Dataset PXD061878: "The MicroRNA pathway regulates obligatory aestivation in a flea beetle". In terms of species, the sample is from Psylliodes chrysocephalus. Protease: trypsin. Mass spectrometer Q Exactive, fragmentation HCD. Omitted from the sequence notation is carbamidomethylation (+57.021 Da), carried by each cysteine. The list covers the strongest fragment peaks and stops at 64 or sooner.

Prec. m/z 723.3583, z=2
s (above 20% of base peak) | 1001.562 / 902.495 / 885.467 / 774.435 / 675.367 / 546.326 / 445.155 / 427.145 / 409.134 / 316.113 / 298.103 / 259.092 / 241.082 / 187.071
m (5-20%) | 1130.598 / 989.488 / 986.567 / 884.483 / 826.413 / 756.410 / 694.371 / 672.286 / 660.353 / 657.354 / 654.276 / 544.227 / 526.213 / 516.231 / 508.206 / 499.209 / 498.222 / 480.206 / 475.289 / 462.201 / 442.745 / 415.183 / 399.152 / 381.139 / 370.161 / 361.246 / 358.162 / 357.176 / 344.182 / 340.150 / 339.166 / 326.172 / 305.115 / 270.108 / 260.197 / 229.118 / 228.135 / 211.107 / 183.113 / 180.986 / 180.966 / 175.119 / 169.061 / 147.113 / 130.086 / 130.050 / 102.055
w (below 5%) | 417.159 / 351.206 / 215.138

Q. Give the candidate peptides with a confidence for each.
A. EGEEVQVEANTIK
Est. probability: 99%

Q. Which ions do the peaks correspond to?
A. 102.055 (a1), 130.086 (y1-NH3), 147.113 (y1), 169.061 (b2-H2O), 187.071 (b2), 211.107 (int(EV-H2O)), 215.138 (int(TI)), 228.135 (int(VQ)), 229.118 (int(EV)), 241.082 (int(EE-H2O)), 259.092 (int(EE)), 260.197 (y2), 298.103 (b3-H2O), 316.113 (b3), 339.166 (int(EVQ-H2O)), 340.150 (int(EEV-H2O)), 357.176 (int(EVQ)), 358.162 (int(EEV)), 361.246 (y3), 415.183 (int(GEEV)), 417.159 (a4), 427.145 (b4-H2O), 442.745 (y8-H2O^2), 445.155 (b4), 475.289 (y4), 516.231 (a5), 526.213 (b5-H2O), 544.227 (b5), 546.326 (y5), 654.276 (b6-H2O), 657.354 (y6-H2O), 672.286 (b6), 675.367 (y6), 774.435 (y7), 884.483 (y8-H2O), 885.467 (y8-NH3), 902.495 (y8), 1001.562 (y9), 1130.598 (y10)

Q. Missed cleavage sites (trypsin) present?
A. No missed sites.

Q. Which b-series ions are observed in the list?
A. b2, b3, b4, b5 and b6.